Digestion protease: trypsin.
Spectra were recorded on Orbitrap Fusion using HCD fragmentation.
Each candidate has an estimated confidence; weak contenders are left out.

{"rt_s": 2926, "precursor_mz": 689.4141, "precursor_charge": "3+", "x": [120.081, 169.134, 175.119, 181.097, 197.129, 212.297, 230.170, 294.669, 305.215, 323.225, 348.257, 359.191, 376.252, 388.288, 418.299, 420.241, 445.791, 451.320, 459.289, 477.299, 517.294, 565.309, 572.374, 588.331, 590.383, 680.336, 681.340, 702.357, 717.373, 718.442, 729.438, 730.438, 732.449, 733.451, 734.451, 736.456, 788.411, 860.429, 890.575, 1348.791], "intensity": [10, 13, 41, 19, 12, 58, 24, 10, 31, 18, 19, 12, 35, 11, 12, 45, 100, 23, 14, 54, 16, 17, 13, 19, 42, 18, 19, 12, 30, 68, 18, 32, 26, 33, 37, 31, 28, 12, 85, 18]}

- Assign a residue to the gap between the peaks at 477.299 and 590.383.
  The two peaks differ by 113.084; this matches leucine or isoleucine (L/I), residue mass 113.084.

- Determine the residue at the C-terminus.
  Arginine, written R.

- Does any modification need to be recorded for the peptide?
  Affirmative: a TMTpro tag on the N-terminus and a TMTpro tag on K11.

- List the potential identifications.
  #1 [+304.2071]-ATIQPVFDPSK[+304.2071]VR: firm

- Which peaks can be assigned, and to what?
  175.119  y(1)
890.575  y(5)
445.791  y(5)(2+)
1348.791  y(9)
376.252  b(1)
477.299  b(2)
590.383  b(3)
718.442  b(4)
459.289  b(2)-H2O
572.374  b(3)-H2O
348.257  a(1)
169.134  internal PV-CO
197.129  internal PV
120.081  imm. F
305.215  cleaved tag
Probable co-eluting peptide: [+304.2071]-DPAEALQLPM[+15.9949]DYVQR/3 at m/z 689.36, with b(2) 517.294, y(4) 565.309, b(3) 588.331, y(5) 680.336, b(4) 717.373, b(5) 788.411